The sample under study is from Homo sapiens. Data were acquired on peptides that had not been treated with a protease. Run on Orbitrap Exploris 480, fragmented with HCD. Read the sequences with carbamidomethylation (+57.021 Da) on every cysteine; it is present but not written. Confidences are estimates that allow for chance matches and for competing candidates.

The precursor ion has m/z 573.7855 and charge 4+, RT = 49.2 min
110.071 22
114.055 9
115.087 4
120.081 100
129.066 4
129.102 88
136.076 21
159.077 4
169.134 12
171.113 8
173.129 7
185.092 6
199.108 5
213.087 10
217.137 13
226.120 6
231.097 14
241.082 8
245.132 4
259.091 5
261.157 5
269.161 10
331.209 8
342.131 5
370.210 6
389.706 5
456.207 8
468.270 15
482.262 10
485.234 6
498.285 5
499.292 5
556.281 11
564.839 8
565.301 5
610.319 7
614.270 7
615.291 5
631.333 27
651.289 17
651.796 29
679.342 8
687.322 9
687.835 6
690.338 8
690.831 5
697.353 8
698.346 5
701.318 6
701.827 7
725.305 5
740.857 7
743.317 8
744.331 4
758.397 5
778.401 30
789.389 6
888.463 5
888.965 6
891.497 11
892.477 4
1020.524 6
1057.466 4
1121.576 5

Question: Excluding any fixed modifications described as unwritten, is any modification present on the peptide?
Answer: The answer is no.

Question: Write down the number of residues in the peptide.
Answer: Residues: 19.

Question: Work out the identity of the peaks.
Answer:
ion	m/z
y3 +RGV	331.209
y4 +H	468.270
y5 +Y	631.333
y6 +F	778.401
y6++	389.706
y7 +I	891.497
y8 +E	1020.524
y9 +T	1121.576
y11++ +EE	690.338
y12++ +T	740.857
y13++ +P	789.389
b2 +EE	259.091
b12++	701.318
y4-NH3++	226.120
b2-H2O	241.082
b3-H2O++	185.092
b4-H2O	482.262
b5-H2O	610.319
b6-H2O	697.353
b6-NH3	698.346
a2	231.097
internal-PT-CO	171.113
internal-PT	199.108
internal-EKIQ	499.292
Imm-H	110.071
Imm-F	120.081
Imm-Y	136.076

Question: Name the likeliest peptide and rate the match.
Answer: EEKIQSPTEETEIFYHRGV, 99%

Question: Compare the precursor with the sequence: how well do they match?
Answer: The m/z should be 573.7840 in theory, so the error is +2.6 ppm.